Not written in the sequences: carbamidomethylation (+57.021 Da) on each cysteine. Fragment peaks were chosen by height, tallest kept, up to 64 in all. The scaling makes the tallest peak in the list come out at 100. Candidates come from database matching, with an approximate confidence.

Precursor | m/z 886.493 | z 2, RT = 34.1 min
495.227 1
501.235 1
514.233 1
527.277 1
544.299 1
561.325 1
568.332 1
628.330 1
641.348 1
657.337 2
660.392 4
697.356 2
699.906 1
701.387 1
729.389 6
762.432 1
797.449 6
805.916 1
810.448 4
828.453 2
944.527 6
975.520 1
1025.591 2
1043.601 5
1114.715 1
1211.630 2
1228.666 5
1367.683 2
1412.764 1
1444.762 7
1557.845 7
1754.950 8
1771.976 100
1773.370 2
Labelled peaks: p at 1771.976, y13 at 1444.762, y14 at 1557.845, b7 at 729.389, y8 at 944.527, y7 at 797.449, y9 at 1043.601, y11 at 1228.666, b8-H2O at 810.448, y6 at 660.392, y9-H2O at 1025.591, b11 at 1211.630, b8 at 828.453, b5 at 544.299, y5 at 561.325, a7 at 701.387, b9 at 975.520
Proposed peptide: TLISENAVFHVDLVSK, firm, 99%
Mods: none | Formula: C80H130N20O25 | Calculated mass: 1770.9516 Da | Intensity explained: 85% | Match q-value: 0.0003 | Organism: Mus musculus | Observed mass: 1770.971 Da

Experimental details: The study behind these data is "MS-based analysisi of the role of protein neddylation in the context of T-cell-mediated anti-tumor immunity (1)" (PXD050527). Sample: Mus musculus. Proteins resolved by SDS-PAGE (4-12% Bis-Tris), SYPRO Ruby stained; each lane reduced, alkylated and in-gel trypsin digested; peptides analysed by LC-MS/MS on a timsTOF Pro. Recorded for this sample: extract: SDS-PAGE lane, in-gel tryptic digest. The protein sample was treated with trypsin for digestion. Instrument for these spectra: timsTOF Pro.